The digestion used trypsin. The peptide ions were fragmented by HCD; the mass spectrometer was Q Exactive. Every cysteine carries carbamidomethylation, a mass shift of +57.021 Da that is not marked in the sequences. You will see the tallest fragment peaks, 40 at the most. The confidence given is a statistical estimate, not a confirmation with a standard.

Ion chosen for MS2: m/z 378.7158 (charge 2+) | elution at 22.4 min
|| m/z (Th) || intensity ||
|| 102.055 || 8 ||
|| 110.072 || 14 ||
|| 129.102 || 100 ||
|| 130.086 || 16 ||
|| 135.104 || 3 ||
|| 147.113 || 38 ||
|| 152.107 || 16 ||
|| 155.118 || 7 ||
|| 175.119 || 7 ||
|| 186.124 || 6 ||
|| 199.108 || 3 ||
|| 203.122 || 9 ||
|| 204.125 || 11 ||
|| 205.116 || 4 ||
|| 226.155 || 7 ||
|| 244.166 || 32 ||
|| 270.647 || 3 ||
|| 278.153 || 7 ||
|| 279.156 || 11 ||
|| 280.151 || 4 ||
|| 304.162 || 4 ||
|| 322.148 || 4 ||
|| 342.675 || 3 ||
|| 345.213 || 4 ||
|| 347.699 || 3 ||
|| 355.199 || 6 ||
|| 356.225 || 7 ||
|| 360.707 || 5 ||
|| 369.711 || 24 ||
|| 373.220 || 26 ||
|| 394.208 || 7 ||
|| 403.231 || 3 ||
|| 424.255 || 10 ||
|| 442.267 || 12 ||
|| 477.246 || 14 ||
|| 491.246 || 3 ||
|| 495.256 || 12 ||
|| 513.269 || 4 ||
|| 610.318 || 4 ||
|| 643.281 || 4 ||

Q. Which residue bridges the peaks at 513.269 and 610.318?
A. The gap amounts to 97.049; the matching residue is proline (P) at residue mass 97.053.

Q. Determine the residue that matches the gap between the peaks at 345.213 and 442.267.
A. The spacing of 97.054 matches proline (P), whose residue mass is 97.053.

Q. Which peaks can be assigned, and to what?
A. 102.055 = a(1) | 129.102 = y(1)-H2O | 130.086 = y(1)-NH3 | 147.113 = y(1) | 226.155 = y(2)-H2O | 244.166 = y(2) | 345.213 = y(3) | 369.711 = p-H2O(2+) | 394.208 = b(4)-H2O | 424.255 = y(4)-H2O | 442.267 = y(4) | 495.256 = b(5)-H2O | 513.269 = b(5) | 610.318 = b(6)

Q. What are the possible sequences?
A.
1. EGKPTPK [99%]

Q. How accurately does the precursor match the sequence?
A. The error is -0.9 ppm, given a calculated m/z of 378.7162.

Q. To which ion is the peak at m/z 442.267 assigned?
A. The peak at m/z 442.267 comes from y(4), that is, the last 4 residues (PTPK), charge 1+.

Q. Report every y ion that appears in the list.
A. y1, y2, y3 and y4.

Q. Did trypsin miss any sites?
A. There are none.